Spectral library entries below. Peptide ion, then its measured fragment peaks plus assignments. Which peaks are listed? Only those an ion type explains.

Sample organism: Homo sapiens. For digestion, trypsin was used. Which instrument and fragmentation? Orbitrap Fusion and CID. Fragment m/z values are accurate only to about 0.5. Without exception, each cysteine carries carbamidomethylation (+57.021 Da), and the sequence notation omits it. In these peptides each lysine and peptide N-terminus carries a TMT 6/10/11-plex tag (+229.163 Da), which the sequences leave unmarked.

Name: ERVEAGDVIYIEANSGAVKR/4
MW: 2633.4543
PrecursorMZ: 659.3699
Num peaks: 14
494.07 100 b7^2+
516.60 34 y8^2+
543.54 19 b8^2+
581.18 31 y9^2+
600.11 32 b9^2+
681.62 26 b10^2+
702.60 7 y4
719.14 57 y11^2+
738.15 12 b11^2+
775.65 23 y12^2+
802.69 25 b12^2+
821.01 10 b19^3+
825.20 63 y13^2+
938.83 13 b15^2+
Posterior probability: 0.99

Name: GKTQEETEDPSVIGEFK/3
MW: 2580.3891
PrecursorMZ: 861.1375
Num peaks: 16
376.30 5 y1
523.31 5 y2
524.33 1 y2 iso1
566.44 4 b6^2+
652.48 2 y3
681.63 8 b8^2+
709.33 14 y4
739.23 100 b9^2+
822.24 16 y5 or b11-18^2+
831.08 4 b11^2+
921.37 2 y6
937.21 10 b13^2+
1029.93 4 b15^2+
1105.28 19 y8
1476.78 3 b9
1477.73 2 b9 iso1
Posterior probability: 0.99

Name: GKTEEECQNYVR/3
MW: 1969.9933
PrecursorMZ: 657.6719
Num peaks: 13
437.91 47 b4^2+
502.48 41 b5^2+
551.26 8 y4
566.92 59 b6^2+
651.79 36 prec-18^3+
711.01 32 b8^2+
745.37 5 b3
767.95 100 b9^2+
839.27 19 y6
840.37 10 y6 iso1
842.86 6 y11^2+
849.78 50 b10^2+
898.73 57 b11^2+
Posterior probability: 0.99

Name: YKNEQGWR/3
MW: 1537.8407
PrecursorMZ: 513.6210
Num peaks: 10
175.10 9 y1
418.25 6 y3
497.58 98 b4^2+
507.95 72 prec-18^3+
546.25 28 y4
561.45 40 b5^2+
574.06 20 y7^2+
589.92 100 b6^2+
683.30 90 b7^2+
789.26 5 y6
Posterior probability: 0.99